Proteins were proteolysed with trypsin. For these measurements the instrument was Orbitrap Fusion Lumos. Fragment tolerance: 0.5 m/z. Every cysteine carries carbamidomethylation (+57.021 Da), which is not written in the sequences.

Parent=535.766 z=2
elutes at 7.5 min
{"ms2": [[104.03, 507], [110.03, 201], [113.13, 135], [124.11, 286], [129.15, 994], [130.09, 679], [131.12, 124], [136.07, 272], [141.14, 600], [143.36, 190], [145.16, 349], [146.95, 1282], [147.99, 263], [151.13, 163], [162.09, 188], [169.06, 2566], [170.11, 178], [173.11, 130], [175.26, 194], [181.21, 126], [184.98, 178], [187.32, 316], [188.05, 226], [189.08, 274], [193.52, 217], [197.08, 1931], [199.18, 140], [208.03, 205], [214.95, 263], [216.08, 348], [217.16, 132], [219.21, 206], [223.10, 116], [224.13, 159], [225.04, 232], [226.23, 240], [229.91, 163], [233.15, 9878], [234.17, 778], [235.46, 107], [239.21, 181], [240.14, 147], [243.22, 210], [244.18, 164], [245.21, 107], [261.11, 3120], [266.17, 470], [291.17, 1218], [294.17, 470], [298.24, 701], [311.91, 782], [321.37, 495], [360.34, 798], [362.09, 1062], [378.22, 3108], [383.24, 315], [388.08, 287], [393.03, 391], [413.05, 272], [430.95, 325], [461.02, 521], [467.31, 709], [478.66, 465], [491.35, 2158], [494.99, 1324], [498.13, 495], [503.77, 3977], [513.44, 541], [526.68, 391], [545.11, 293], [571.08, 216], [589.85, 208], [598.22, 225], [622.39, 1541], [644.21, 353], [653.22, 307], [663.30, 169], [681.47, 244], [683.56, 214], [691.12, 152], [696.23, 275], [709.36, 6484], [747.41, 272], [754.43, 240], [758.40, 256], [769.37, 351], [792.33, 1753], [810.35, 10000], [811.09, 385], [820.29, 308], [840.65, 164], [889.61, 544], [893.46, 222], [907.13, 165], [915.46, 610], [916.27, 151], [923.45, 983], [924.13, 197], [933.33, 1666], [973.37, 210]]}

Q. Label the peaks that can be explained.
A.
146.95 → y1
234.17 → y2
291.17 → y3
378.22 → y4
491.35 → y5
622.39 → y6
709.36 → y7
810.35 → y8
923.45 → y9
261.11 → b2
362.09 → b3
129.15 → y1-H2O
792.33 → y8-H2O
233.15 → a2
104.03 → imm(M)

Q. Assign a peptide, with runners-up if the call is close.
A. M(ox)LTSMLSGSK, 99%